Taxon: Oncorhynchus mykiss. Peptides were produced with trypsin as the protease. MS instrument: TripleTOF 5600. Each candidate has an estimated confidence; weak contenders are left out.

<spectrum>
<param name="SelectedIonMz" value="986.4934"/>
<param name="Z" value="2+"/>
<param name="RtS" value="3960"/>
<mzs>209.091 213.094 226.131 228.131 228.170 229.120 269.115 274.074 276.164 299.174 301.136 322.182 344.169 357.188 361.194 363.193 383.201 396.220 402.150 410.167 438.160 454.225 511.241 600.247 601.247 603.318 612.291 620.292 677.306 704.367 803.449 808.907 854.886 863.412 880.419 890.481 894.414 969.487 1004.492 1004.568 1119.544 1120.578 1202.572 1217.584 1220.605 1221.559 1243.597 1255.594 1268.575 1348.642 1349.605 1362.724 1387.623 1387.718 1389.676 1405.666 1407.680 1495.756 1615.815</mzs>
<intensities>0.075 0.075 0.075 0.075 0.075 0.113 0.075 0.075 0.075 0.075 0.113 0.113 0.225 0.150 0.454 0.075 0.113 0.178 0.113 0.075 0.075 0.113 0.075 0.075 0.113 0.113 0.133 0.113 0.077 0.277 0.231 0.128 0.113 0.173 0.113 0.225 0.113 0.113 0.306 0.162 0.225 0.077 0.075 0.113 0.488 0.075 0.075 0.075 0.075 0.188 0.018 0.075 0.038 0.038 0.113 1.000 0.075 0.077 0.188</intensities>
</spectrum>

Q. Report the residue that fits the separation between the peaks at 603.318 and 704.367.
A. That is a gap of 101.049, so it matches threonine (T) (residue mass 101.048).

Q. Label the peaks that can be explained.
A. 361.194 -> y2 | 603.318 -> y4 | 704.367 -> y5 | 803.449 -> y6 | 890.481 -> y7 | 1119.544 -> y9 | 1220.605 -> y10 | 1348.642 -> y11 | 1405.666 -> y12 | 1615.815 -> y14 | 229.120 -> b2 | 454.225 -> b4 | 344.169 -> y2-NH3 | 1202.572 -> y10-H2O | 299.174 -> int. LGQ | 396.220 -> int. QPLG

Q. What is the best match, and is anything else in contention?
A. DLQPLGQTDNSVTLEWR (prob. 0.99)

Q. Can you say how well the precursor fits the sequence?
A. +1.3 ppm, based on a calculated m/z of 986.4922.

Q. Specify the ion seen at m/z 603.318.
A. At m/z 603.318 the ion is y4, which denotes the last 4 residues (LEWR), charge 1+.

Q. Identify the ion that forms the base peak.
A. At m/z 1405.666 the ion is y12, which denotes the last 12 residues (GQTDNSVTLEWR), charge 1+.

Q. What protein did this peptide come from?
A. Zmp:0000000846 (GSONMT00062358001, A0A060XDH3), residues 596 to 612; it is shared, with other genes numbering 1.